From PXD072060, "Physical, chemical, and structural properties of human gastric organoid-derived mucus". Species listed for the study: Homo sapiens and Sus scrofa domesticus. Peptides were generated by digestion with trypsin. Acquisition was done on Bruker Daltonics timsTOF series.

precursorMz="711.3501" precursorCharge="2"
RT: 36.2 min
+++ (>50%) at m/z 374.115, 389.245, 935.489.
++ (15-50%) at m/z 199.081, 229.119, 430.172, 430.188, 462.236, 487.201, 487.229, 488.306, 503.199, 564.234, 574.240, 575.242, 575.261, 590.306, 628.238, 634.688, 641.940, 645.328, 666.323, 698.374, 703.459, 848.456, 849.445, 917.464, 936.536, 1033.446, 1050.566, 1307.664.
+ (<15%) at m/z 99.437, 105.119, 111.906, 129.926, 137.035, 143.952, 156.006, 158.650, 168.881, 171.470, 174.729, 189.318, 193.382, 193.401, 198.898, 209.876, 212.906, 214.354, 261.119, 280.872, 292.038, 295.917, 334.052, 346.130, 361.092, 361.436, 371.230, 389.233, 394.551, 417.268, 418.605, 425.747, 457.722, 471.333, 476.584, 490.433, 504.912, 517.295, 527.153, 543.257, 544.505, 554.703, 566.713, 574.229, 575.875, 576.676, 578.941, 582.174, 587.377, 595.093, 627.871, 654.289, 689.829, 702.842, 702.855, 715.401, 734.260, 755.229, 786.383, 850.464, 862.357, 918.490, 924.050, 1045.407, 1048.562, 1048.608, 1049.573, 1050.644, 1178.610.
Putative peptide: DEELSC[+57.0215]TVVELK (prob. 98%)
Modified residues: carbamidomethylation on C6; Molecular formula: C59H100N14O24S; Matched intensity: 39%; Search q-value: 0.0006; Measured neutral mass: 1420.686 Da; Order not fixed by the main ion series: D1-E3, E10-K12
Fragment matches:
b3: 374.12
y8: 935.49
y3: 389.25
b4: 487.20
y4: 488.31
y7: 848.46
b9: 1033.45
y11-NH3 2+: 645.33
y8-H2O: 917.46
b5: 574.24
a3: 346.13
b6: 734.26
precursor-NH3 2+: 702.84
y5: 587.38
y3-H2O: 371.23
y9: 1048.56